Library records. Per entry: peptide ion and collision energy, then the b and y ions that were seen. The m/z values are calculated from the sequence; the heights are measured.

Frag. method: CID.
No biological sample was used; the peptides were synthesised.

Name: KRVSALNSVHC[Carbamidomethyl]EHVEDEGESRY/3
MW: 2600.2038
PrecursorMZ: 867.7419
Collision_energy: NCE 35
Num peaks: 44
285.203 2 b2
338.182 2 y2
384.272 1 b3
425.214 35 y3
428.178 2 y7++
478.288 1 b9++
542.341 3 b5
546.817 17 b10++
554.257 4 y4
611.278 39 y5
626.833 8 b11++
655.425 6 b6
675.284 1 y11++
691.354 17 b12++
740.321 74 y6
755.299 25 y12++
759.883 55 b13++
769.468 8 b7
809.418 64 b14++
823.829 50 y13++
855.348 19 y7
856.500 21 b8
873.939 8 b15++
916.879 5 y15++
931.452 100 b16++
955.568 29 b9
973.900 5 y16++
984.391 53 y8
995.974 27 b17++
1024.484 7 b18++
1030.442 3 y17++
1065.961 5 y18++
1083.459 36 y9
1089.006 60 b19++
1092.627 21 b10
1109.477 6 y19++
1132.522 3 b20++
1159.011 15 y20++
1220.518 29 y10
1252.658 2 b11
1349.560 13 y11
1381.700 6 b12
1509.591 9 y12
1646.650 5 y13

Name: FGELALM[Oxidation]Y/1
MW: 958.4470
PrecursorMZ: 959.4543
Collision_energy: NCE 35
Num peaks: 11
329.117 11 y2
334.140 4 b3
442.201 26 y3
447.224 8 b4
513.238 12 y4
518.261 22 b5
626.322 12 y5
631.345 58 b6
755.364 4 y6
778.380 100 b7
812.386 2 y7

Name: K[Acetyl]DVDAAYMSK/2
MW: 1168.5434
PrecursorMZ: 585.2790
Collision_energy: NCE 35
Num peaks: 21
234.145 16 y2
286.140 44 b2
300.147 5 y5++
335.665 1 y6++
365.185 28 y3
385.208 44 b3
393.179 21 y7++
468.710 6 b8++
500.235 38 b4
512.226 6 b9++
528.249 51 y4
571.272 18 b5
599.286 25 y5
642.309 18 b6
670.323 36 y6
785.350 90 y7
805.373 19 b7
884.418 100 y8
936.413 13 b8
999.445 19 y9
1023.445 23 b9

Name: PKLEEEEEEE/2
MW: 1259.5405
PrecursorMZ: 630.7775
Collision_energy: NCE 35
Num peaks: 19
226.155 7 b2
277.103 7 y2
339.239 5 b3
406.146 4 y3
428.208 3 b7++
468.282 18 b4
492.730 14 b8++
535.188 10 y4
557.251 100 b9++
597.324 29 b5
664.231 8 y5
726.367 38 b6
793.273 9 y6
855.409 46 b7
922.316 3 y7
984.452 74 b8
1035.400 9 y8
1113.495 56 b9
1163.495 2 y9